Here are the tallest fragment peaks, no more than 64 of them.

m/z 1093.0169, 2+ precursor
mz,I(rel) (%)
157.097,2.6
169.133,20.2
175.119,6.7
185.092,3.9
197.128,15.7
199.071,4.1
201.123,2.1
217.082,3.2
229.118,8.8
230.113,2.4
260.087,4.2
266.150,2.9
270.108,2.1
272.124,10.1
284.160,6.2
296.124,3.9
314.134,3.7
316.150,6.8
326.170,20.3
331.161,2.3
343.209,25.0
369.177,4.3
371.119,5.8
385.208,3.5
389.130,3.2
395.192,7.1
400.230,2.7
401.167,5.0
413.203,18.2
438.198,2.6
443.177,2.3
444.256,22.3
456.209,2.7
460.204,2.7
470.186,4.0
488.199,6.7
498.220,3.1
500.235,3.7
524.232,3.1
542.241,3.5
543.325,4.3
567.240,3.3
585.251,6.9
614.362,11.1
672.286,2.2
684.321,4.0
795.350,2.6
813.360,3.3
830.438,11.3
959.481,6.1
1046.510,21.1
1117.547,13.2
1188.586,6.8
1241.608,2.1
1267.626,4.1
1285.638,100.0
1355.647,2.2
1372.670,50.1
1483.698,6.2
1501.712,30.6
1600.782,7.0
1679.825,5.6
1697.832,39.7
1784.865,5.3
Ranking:
- GDVESPVESPAASESEAVTPAR (very strong)
Molecular formula: C90H145N25O38
Calculated mass: 2184.0182 Da
Bonds covered: 17 of 21
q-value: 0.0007
Observed mass: 2184.019 Da
Residues whose order the peaks leave open: G1-V3, S15-E16, P20-A21
Explained peaks: 157.097 -> int(SP-CO); 169.133 -> int(PV-CO); 175.119 -> y1; 185.092 -> int(SP); 197.128 -> int(PV); 199.071 -> int(ES-H2O); 201.123 -> int(VT); 217.082 -> int(ES); 229.118 -> int(VE); 230.113 -> int(AAS); 266.150 -> int(SPV-H2O); 272.124 -> b3; 284.160 -> int(SPV); 296.124 -> int(ESP-H2O); 314.134 -> int(ESP); 316.150 -> int(VES); 326.170 -> int(PVE); 343.209 -> y3; 401.167 -> b4; 413.203 -> int(VESP); 444.256 -> y4; 456.209 -> int(PAASE); 460.204 -> a5; 470.186 -> b5-H2O; 488.199 -> b5; 543.325 -> y5; 567.240 -> b6-H2O; 585.251 -> b6; 614.362 -> y6; 684.321 -> b7; 795.350 -> b8-H2O; 813.360 -> b8; 830.438 -> y8; 959.481 -> y9; 1046.510 -> y10; 1117.547 -> y11; 1188.586 -> y12; 1267.626 -> y13-H2O; 1285.638 -> y13; 1355.647 -> y14-NH3; 1372.670 -> y14; 1483.698 -> y15-H2O; 1501.712 -> y15; 1600.782 -> y16; 1679.825 -> y17-H2O; 1697.832 -> y17; 1784.865 -> y18

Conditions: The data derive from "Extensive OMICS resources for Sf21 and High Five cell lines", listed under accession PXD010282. The study covers Spodoptera frugiperda and Trichoplusia ni. Experimental condition: strain: Sf21; material: cells; extract: tryptic peptides, high pH reversed-phase prefractionated; method: MaxQuant Andromeda peak list, HCD FTMS. Enzyme: trypsin. Peaks come from MaxQuant's processed lists, in which most multiply charged fragments are given as 1+.